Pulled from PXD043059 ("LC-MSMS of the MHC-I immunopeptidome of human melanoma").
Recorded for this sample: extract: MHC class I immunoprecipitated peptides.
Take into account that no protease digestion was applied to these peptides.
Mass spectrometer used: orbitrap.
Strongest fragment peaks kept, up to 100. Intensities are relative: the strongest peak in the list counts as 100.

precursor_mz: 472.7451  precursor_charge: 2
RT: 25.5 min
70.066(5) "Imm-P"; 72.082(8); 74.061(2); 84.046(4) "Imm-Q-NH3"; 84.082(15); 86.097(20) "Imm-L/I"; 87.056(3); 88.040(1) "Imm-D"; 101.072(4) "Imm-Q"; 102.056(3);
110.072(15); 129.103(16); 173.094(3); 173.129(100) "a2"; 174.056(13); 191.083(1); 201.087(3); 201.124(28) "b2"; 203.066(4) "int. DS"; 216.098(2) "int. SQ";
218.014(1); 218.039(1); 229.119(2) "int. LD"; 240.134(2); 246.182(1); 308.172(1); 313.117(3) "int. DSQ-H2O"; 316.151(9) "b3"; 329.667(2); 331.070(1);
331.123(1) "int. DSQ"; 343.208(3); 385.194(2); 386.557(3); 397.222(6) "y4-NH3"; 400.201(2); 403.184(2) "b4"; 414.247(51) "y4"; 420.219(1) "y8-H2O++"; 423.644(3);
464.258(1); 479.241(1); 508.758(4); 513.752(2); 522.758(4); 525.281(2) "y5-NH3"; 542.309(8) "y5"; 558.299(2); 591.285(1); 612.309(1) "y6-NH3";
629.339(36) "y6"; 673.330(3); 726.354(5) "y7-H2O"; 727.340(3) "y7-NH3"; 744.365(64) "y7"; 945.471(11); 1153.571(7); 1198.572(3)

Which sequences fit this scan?
SLDSQPARA (99%)

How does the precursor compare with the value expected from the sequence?
With a calculated m/z of 472.7434, the error comes to +3.5 ppm.

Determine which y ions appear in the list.
y4, y5, y6 and y7.

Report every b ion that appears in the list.
b2, b3 and b4.